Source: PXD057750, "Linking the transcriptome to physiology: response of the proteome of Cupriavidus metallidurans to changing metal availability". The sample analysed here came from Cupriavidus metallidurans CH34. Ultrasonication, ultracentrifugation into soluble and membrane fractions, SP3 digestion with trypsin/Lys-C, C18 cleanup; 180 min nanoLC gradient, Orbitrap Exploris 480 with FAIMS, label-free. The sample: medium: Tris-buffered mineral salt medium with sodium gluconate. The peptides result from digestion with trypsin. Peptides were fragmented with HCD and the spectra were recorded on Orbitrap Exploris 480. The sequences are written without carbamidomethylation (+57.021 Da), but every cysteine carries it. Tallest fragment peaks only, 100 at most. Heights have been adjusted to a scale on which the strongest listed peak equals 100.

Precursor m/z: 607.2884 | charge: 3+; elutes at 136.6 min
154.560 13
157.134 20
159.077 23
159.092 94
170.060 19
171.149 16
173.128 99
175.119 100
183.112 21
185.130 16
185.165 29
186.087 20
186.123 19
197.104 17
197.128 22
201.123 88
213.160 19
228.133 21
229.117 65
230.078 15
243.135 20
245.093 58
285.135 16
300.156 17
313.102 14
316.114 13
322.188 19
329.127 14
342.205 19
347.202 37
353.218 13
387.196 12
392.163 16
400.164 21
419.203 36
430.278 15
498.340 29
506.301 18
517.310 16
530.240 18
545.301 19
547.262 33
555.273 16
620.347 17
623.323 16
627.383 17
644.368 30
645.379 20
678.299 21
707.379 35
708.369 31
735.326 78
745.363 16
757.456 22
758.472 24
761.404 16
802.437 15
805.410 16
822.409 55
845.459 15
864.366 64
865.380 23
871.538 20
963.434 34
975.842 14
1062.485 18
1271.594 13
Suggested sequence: SLADELEVVEGMQFD[-18.0106]R
Estimated probability: 0.90
Modifications: dehydration on D15 | Calculated mass: 1818.8458 Da | Precursor error: -1.3 ppm | Intensity explained: 35% | Cleavages seen: 8 of 15 | Protein's organism: Cupriavidus metallidurans | Stretches of unproven order: S1-L2, A3-V8, F14-D15
What each peak is:
mz,ion
173.128,a2
175.119,y1
183.112,b2-H2O
201.123,b2
300.156,LAD internal
316.114,ADE internal
342.205,LEV internal
419.203,y3
530.240,y4-NH3
547.262,y4
678.299,y5
735.326,y6
864.366,y7
963.434,y8